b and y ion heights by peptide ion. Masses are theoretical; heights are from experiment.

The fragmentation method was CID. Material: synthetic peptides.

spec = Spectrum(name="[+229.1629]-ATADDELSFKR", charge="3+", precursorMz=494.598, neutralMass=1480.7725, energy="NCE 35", mz=np.array([175.119, 269.161, 301.207, 303.214, 325.703, 390.224, 402.255, 447.738, 450.282, 473.292, 505.251, 537.314, 540.770, 588.319, 650.398, 654.338, 703.346, 779.441, 832.389, 945.473]), intensity=np.array([363, 182, 45, 91, 454, 363, 91, 500, 363, 454, 45, 999, 91, 545, 454, 182, 636, 45, 908, 45]), ion=["y1", "y4(2+)", "b1", "y2", "y5(2+)", "y6(2+)", "b2", "y7(2+)", "y3", "b3", "y8(2+)", "y4", "y9(2+)", "b4", "y5", "b10(2+)", "b5", "y6", "b6", "b7"])

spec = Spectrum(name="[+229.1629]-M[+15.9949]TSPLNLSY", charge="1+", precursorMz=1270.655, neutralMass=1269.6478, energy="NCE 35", mz=np.array([377.206, 478.253, 565.285, 609.324, 706.377, 775.422, 793.409, 889.465, 894.457, 1002.549, 1089.581]), intensity=np.array([40, 60, 290, 10, 130, 230, 50, 480, 110, 999, 789]), ion=["b1", "b2", "b3", "y5", "y6", "b5", "y7", "b6", "y8", "b7", "b8"])

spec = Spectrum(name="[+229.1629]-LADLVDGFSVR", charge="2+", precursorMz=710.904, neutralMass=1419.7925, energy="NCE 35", mz=np.array([274.187, 343.254, 414.291, 529.318, 565.309, 642.402, 680.336, 741.471, 779.405, 856.498, 892.489, 913.519, 1007.516, 1060.588, 1078.553, 1147.620, 1246.688]), intensity=np.array([20, 90, 60, 549, 999, 110, 50, 110, 50, 789, 470, 60, 70, 50, 150, 40, 30]), ion=["y2", "b1", "b2", "b3", "y5", "b4", "y6", "b5", "y7", "b6", "y8", "b7", "y9", "b8", "y10", "b9", "b10"])

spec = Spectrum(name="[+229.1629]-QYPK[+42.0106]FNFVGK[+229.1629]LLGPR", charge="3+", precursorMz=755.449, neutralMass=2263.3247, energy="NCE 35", mz=np.array([272.172, 329.193, 358.229, 394.729, 442.277, 456.813, 485.324, 521.292, 525.284, 534.858, 555.361, 598.819, 608.392, 618.345, 648.353, 665.414, 676.864, 738.948, 788.450, 824.001, 855.493, 872.527, 912.035, 912.619, 935.519, 954.059, 968.577, 969.641, 997.087, 1045.614, 1049.562, 1068.709, 1196.630, 1215.777, 1295.699, 1329.820, 1476.889, 1744.047]), intensity=np.array([10, 70, 240, 40, 40, 10, 50, 330, 10, 50, 110, 150, 100, 40, 40, 100, 20, 70, 220, 120, 180, 999, 190, 130, 80, 829, 250, 350, 150, 200, 90, 140, 40, 70, 10, 40, 50, 40]), ion=["y2", "y3", "b1", "b4(2+)", "y4", "y6(2+)", "y7(2+)", "b2", "b6(2+)", "y8(2+)", "y5", "b7(2+)", "y9(2+)", "b3", "b8(2+)", "y10(2+)", "b9(2+)", "y11(2+)", "b4", "y12(2+)", "b10(2+)", "y13(2+)", "b11(2+)", "y6", "b5", "y14(2+)", "b12(2+)", "y7", "b13(2+)", "b14(2+)", "b6", "y8", "b7", "y9", "b8", "y10", "y11", "y13"])

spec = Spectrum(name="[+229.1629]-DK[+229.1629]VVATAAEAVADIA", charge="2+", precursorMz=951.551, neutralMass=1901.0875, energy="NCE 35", mz=np.array([572.361, 607.879, 672.400, 707.919, 757.453, 792.972, 801.523, 850.485, 900.592, 907.027, 971.629, 1143.714, 1214.751, 1343.793, 1414.831]), intensity=np.array([20, 40, 140, 370, 170, 140, 10, 999, 20, 170, 10, 10, 20, 10, 10]), ion=["b7(2+)", "b8(2+)", "b9(2+)", "b10(2+)", "b11(2+)", "b12(2+)", "b3", "b13(2+)", "b4", "b14(2+)", "b5", "b7", "b8", "b9", "b10"])